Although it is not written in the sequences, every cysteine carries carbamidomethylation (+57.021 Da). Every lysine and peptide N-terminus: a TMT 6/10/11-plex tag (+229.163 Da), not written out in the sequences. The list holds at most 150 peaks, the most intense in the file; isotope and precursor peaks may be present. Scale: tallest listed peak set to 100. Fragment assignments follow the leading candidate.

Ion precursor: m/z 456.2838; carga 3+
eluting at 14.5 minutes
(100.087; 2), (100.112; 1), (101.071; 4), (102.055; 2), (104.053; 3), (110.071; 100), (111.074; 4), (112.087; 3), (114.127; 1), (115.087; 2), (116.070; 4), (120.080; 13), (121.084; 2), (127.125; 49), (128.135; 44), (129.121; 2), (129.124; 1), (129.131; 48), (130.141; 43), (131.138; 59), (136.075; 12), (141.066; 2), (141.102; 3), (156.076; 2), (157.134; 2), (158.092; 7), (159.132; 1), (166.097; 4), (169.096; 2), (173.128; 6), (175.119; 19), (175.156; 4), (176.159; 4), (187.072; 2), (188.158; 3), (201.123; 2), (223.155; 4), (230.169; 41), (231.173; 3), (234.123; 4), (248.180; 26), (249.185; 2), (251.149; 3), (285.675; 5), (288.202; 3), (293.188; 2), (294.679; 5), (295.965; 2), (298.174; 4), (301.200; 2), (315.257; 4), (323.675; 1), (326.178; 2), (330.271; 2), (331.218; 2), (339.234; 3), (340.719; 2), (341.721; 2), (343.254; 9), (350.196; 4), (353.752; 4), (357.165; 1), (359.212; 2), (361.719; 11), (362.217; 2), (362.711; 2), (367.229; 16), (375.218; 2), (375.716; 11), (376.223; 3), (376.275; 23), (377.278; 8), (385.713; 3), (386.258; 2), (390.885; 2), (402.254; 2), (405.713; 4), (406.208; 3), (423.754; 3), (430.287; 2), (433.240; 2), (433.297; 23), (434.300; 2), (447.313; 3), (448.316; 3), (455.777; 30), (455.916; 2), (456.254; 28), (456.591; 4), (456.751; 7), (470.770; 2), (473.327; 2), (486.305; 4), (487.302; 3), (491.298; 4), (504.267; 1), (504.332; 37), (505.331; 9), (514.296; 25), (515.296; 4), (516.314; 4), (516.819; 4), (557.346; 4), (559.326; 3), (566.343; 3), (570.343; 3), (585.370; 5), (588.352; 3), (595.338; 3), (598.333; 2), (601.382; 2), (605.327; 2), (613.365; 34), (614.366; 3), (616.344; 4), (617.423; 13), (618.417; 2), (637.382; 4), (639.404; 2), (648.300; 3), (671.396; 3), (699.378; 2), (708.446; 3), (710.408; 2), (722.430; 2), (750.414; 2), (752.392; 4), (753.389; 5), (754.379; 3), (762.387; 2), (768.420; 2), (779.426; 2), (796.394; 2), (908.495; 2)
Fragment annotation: 110.071 = imm. H; 131.138 = reporter; 127.125 = reporter; 129.131 = reporter; 128.135 = reporter; 130.141 = reporter; 230.169 = whole tag; 504.332 = y3; 613.365 = b3; 514.296 = b2; 376.275 = y1; 433.297 = y2; 367.229 = b1; 617.423 = y4; 120.080 = imm. F; 375.716 = b4++; 377.278 = y1 iso1; 585.370 = a3; 223.155 = int(HL-CO); 111.074 = imm. H iso1; 486.305 = a2; 515.296 = b2 iso1; 487.302 = y3-NH3; 614.366 = b3 iso1; 231.173 = whole tag iso1; 339.234 = a1; 251.149 = int(HL); 434.300 = y2 iso1; 121.084 = imm. F iso1; 129.124 = reporter
Putative peptide: HFVHLAGK
Confidence: confident
Modified residues: only the fixed ones; Elemental formula: C59[13C]8H105N15[15N]2O13; Calculated monoisotopic mass: 1365.8287 Da; Precursor error: +0.6 ppm; Matched intensity: 61%; Backbone bonds with an ion: 7 of 7; Measured neutral mass: 1365.830 Da

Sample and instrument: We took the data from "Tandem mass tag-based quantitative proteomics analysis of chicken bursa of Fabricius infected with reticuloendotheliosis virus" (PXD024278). The origin of the sample is Gallus gallus. Sample details: strain: specific-pathogen-free chicken; material: bursa of Fabricius; fraction: 5. Digestion was done with trypsin. Fragmentation by HCD; spectra measured on Q Exactive Plus.